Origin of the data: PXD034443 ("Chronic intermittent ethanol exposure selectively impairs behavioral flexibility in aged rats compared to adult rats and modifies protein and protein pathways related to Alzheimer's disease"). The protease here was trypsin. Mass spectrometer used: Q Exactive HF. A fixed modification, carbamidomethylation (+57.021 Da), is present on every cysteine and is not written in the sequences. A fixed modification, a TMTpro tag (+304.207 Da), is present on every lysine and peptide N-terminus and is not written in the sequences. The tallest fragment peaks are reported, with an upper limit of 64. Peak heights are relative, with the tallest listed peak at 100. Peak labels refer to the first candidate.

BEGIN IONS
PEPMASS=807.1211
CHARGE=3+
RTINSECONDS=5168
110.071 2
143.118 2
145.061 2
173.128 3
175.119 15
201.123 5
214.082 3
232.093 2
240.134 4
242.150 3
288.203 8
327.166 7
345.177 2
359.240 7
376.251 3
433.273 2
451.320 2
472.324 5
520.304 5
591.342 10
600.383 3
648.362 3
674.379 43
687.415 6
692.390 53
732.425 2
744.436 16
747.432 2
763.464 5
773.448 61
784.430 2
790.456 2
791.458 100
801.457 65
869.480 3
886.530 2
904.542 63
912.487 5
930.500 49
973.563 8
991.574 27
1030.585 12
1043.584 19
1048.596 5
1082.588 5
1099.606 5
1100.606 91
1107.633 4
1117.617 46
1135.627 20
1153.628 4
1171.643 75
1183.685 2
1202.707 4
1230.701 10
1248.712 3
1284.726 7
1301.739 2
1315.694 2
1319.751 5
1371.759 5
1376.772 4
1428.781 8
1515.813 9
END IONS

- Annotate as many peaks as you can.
  y1 +R 175.119, y2 +L 288.203, y3 +A 359.240, y4 +L 472.324, y5 +Q 600.383, y6 +S 687.415, y7 +G 744.436, y8 +G 801.457, y9 +E 930.500, y10 +L 1043.584, y11 +G 1100.606, y12 +A 1171.643, y13 +I 1284.726, y14 +S 1371.759, y15 +G 1428.781, y16 +S 1515.813, b1 +A 376.251, b2 +G 433.273, b3 +S 520.304, b4 +A 591.342, b5 +T 692.390, b6 +V 791.458, b7 +L 904.542, b8 +S 991.574, b9 +G 1048.596, b10 +S 1135.627, b11 +I 1248.712, b12 +A 1319.751, b13 +G 1376.772, y8-NH3 784.430, y9-H2O 912.487, y11-H2O 1082.588, y12-H2O 1153.628, b5-H2O 674.379, b6-H2O 773.448, b7-H2O 886.530, b8-H2O 973.563, b9-H2O 1030.585, b10-H2O 1117.617, b11-H2O 1230.701, b12-H2O 1301.739, a6 763.464, a10 1107.633, internal GS 145.061, internal TV-CO 173.128, internal TV 201.123, internal SGS-H2O 214.082, internal SGS 232.093, internal QL 242.150, internal LSGS 345.177

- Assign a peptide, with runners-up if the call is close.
  AGSATVLSGSIAGLEGGSQLALR
ID confidence: confident
Could also be: none found